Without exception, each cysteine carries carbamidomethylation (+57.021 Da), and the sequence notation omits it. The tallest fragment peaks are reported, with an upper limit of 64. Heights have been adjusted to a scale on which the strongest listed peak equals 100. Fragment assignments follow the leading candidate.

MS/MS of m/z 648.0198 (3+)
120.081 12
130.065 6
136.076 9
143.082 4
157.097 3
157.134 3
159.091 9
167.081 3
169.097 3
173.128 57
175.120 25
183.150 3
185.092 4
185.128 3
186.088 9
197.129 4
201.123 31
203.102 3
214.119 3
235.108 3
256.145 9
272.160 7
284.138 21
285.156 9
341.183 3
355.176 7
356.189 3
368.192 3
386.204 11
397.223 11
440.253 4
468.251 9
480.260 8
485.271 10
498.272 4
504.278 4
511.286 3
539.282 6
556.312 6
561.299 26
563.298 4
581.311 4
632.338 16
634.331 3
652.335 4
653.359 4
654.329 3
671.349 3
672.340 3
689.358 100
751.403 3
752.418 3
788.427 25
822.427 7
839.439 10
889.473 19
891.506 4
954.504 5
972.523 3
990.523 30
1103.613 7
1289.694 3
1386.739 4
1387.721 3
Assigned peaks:
y1 +R 175.12
y4 +TLD 504.28
y5 +G 561.30
y6 +A 632.34
y7 +G 689.36
y8 +V 788.43
y9 +T 889.47
y10 +T 990.52
y11 +I 1103.61
y12 +W 1289.69
y13 +P 1386.74
y17+++ 581.31
b2 +SL 201.12
b3 +A 272.16
b4 +N 386.20
b5 +V 485.27
b6 +A 556.31
b7 +P 653.36
b8 +W 839.44
y7-H2O 671.35
y10-H2O 972.52
b4-H2O 368.19
b5-NH3 468.25
b6-NH3 539.28
a2 173.13
int(VG) 157.10
int(LA-CO) 157.13
int(AP) 169.10
int(TT-H2O) 185.09
int(LA) 185.13
int(AN) 186.09
int(TT) 203.10
int(NV) 214.12
int(PW-CO) 256.15
int(PW) 284.14
int(ANV) 285.16
int(APW) 355.18
int(PWI) 397.22
int(PWIT) 498.27
immonium W 159.09
What it could be:
- SLANVAPWITTVGAGTLDR, probability 0.99
PTMs: none | Elemental formula: C86H140N24O27 | Precursor mass error: +2.9 ppm | Backbone bonds with an ion: 15 of 18 | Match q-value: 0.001 | Order not fixed by the main ion series: S1-L2, T16-D18

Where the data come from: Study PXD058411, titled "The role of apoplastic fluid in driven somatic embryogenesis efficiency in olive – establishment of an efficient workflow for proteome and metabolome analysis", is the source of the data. Source species: Olea europaea subsp. europaea. The sample: strain: cultivar Galega vulgar, embryogenic line; material: conditioned culture medium (secretome). The protease here was trypsin. The mass spectrometer used for acquisition was Orbitrap Exploris 240.